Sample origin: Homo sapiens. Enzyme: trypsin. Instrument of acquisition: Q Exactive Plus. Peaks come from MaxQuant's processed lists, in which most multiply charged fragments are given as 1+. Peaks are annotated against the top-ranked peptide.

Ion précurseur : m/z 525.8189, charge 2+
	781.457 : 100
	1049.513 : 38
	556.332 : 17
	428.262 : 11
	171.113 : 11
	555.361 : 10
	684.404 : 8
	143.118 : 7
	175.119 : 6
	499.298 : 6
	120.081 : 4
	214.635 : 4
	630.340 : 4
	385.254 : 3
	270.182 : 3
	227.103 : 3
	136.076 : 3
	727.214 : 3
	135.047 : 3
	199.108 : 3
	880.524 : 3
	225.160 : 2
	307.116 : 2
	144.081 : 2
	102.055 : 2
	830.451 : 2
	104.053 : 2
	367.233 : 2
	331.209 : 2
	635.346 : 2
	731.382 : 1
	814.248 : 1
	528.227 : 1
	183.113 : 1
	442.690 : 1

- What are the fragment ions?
  175.119 y1, 385.254 y3, 555.361 y5, 684.404 y6, 781.457 y7, 880.524 y8, 171.113 b2, 270.182 b3, 367.233 b4, 143.118 a2, 199.108 internal PE-CO, 227.103 internal PE, 102.055 imm. E

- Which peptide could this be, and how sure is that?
  GLVPEGLPLR, almost certain, 99%